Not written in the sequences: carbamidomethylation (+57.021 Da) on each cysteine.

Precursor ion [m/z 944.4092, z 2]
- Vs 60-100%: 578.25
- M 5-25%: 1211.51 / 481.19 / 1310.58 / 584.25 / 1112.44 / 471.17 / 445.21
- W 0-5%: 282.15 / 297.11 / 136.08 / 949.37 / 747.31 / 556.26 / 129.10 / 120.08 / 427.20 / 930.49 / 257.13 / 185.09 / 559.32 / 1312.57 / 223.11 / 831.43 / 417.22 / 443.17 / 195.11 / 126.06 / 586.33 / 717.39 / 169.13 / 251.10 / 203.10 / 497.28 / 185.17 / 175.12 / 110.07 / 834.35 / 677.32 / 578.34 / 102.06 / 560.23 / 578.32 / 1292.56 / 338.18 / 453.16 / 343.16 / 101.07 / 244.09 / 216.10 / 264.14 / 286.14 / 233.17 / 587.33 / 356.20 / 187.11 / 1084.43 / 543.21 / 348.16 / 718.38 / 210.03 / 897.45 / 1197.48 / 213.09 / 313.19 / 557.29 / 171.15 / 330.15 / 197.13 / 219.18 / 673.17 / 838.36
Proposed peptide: MDSHIYSDYVVPPSYD, 99%
Modified residues: none; Mass error: +0.3 ppm; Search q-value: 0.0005; Species: Marchantia polymorpha; Measured neutral mass: 1886.804 Da; Peptide ends: one end was not made by the enzyme; Order taken from the database: M1-H4, P13-S14, Y15-D16
Fragment assignments:
110.07,H immonium
136.08,Y immonium
169.13,int VP-CO
185.09,int PS
195.11,int PP
197.13,int VP
223.11,int YS-CO
251.10,int YS
264.14,int PPS-H2O
282.15,int PPS
297.11,y2
330.15,int PSY-H2O
338.18,int SHI
348.16,int PSY
443.17,a4
445.21,int PPSY
453.16,b4-H2O
471.17,b4
481.19,y4
556.26,a5
560.23,y5-H2O
578.25,y5
584.25,b5
677.32,y6
747.31,b6
834.35,b7
949.37,b8
1112.44,b9
1211.51,b10
1292.56,b11-H2O
1310.58,b11

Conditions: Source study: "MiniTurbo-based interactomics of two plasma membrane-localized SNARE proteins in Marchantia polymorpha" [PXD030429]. Species sampled: Marchantia polymorpha. The digesting enzyme was trypsin. Instrument = Q Exactive; fragmentation = HCD.